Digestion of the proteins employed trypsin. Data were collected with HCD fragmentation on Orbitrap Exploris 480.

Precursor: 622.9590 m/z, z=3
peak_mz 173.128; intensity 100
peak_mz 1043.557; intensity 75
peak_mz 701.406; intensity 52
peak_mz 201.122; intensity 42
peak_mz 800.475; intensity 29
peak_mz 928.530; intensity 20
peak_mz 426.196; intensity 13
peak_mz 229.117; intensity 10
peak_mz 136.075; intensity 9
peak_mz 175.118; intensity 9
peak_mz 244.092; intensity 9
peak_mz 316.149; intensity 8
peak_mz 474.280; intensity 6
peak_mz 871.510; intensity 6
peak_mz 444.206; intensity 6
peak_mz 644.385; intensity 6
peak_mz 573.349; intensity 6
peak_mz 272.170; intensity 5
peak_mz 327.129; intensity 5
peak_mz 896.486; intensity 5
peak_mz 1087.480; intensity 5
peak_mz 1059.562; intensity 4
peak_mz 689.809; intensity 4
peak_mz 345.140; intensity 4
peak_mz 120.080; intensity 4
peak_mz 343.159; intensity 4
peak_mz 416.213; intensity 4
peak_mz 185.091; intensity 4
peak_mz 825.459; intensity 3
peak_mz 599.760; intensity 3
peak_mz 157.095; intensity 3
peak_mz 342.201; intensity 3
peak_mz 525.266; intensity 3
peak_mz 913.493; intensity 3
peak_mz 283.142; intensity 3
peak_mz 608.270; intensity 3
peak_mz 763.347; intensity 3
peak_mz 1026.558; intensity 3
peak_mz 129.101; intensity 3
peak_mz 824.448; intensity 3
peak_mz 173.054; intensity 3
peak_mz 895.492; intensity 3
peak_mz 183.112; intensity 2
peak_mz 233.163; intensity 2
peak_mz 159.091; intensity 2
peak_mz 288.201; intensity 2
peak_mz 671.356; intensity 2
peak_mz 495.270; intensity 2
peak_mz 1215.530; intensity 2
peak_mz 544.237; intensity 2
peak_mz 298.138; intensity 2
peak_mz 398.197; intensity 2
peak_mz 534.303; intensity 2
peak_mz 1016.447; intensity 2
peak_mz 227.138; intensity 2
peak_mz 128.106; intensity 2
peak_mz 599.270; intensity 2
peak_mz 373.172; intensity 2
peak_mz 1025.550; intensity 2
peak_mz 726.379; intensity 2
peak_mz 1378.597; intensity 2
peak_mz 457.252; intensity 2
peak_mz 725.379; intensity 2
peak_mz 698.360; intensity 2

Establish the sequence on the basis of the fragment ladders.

With a charge of 3+, the precursor at m/z 622.9590 amounts to 1865.855 Da as a neutral molecule.

Beginning at water plus a proton (19.018), read the y ions from the C-terminus:
y1 175.118: +156.100 = R
y2 272.170: +97.052 = P
y4 534.303: +262.133 = a gap that could be V + Y
y5 671.356: +137.053 = H
y ion 1016.447: +345.091 = an unassigned stretch
y ion 1087.480: +71.033 = A
y ion 1215.530: +128.050 = Q
y ion 1378.597: +163.067 = Y
The last y ion falls 488.27 short of MH+, which corresponds to an unassigned stretch

b ions, from the N-terminus, starting at a proton (1.007):
b2 229.117: +228.110 = a gap that could be D + L/I, or E + V, or M + P
b3 342.201: +113.084 = L/I

Given the precursor mass, the b ion at 342.201 and the y ion at 1378.597 break bonds that are 147.07 apart: F

From these steps alone: <gap 228.110>LFYQA<gap 345.091>H<gap 262.133>PR. L stands for leucine or isoleucine, which have the same mass.

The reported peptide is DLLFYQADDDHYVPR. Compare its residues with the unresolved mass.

DL accounts for the 228.110 gap (calc. 228.111).
DDD accounts for the 345.091 gap (calc. 345.081).
YV accounts for the 262.133 gap (calc. 262.132).
Total: 1865.858 Da calculated, 1865.855 Da from the precursor.

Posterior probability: 99%
Fragment annotation:
ion	m/z
y1	175.118
y2	272.170
y4	534.303
y5	671.356
y8	1016.447
y9	1087.480
y9++	544.237
y10	1215.530
y10++	608.270
y11	1378.597
y11++	689.809
y12++	763.347
b2	229.117
b3	342.201
y10-H2O++	599.270
y10-NH3++	599.760
a2	201.122
immonium F	120.080
immonium Y	136.075